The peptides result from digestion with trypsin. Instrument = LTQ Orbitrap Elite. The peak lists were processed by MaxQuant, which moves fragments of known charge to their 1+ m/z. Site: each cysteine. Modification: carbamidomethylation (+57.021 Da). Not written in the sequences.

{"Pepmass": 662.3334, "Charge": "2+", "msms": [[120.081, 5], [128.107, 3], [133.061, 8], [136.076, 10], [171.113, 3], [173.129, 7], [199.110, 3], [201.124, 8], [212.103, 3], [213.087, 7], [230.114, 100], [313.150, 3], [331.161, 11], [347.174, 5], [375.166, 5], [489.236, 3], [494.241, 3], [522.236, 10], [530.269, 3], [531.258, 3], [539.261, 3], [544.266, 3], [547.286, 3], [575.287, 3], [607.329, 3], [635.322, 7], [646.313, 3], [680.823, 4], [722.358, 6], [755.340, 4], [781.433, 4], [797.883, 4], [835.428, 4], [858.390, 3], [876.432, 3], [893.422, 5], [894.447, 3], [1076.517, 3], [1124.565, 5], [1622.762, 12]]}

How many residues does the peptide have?
A total of 13 residues.

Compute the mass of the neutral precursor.
In daltons, 1322.652, from (m/z − 1.00728) × 2.

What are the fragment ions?
120.081  F immonium
133.061  y1
136.076  Y immonium
171.113  IG internal
173.129  a2
199.110  TP internal
201.124  b2
212.103  y2-H2O
213.087  y2-NH3
230.114  y2
313.150  y3-H2O
331.161  y3
375.166  PGGY internal
489.236  y5
522.236  PGGYF internal
547.286  a6
575.287  b6
635.322  PGGYFI internal
722.358  b7
835.428  b8
894.447  y8-H2O

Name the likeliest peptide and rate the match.
LSPGGYFIGTTPN (near certain)

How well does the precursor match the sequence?
Using the theoretical m/z of 662.3326, one obtains an error of +1.2 ppm.